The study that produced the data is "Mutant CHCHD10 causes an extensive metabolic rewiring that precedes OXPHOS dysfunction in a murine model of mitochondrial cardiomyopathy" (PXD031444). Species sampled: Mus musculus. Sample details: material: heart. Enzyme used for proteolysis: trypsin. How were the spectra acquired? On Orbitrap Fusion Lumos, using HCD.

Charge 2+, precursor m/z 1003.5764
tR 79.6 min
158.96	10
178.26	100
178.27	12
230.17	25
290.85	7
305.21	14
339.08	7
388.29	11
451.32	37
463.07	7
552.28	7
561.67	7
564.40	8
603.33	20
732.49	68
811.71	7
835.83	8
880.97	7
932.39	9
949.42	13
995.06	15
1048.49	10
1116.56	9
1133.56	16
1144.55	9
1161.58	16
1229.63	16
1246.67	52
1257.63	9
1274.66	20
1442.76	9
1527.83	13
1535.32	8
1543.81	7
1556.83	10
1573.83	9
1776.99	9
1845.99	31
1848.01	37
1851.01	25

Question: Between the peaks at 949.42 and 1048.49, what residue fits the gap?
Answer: The gap equals 99.07 and corresponds to valine (V), which has a residue mass of 99.07.

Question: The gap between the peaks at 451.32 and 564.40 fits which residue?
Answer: It works out to 113.08, which fits leucine or isoleucine (L/I) (residue mass 113.08).

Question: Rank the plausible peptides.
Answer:
* RFGLEGC(+57.02)EVLIPALK(+304.21) (prob. 0.99)

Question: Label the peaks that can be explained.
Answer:
451.32 → y1
564.40 → y2
732.49 → y4
603.33 → b5
949.42 → b8
1048.49 → b9
1161.58 → b10
1274.66 → b11
1442.76 → b13
932.39 → b8-NH3
1144.55 → b10-NH3
1257.63 → b11-NH3
1246.67 → a11
995.06 → p-NH3++
305.21 → intact tag

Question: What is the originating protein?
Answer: 2-oxoglutarate dehydrogenase complex component E1 (Ogdh, Q60597), residues 277 to 291.

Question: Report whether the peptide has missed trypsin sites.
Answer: 1, located after R1.

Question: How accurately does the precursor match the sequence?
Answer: Computed m/z 1003.5750, giving +1.4 ppm error.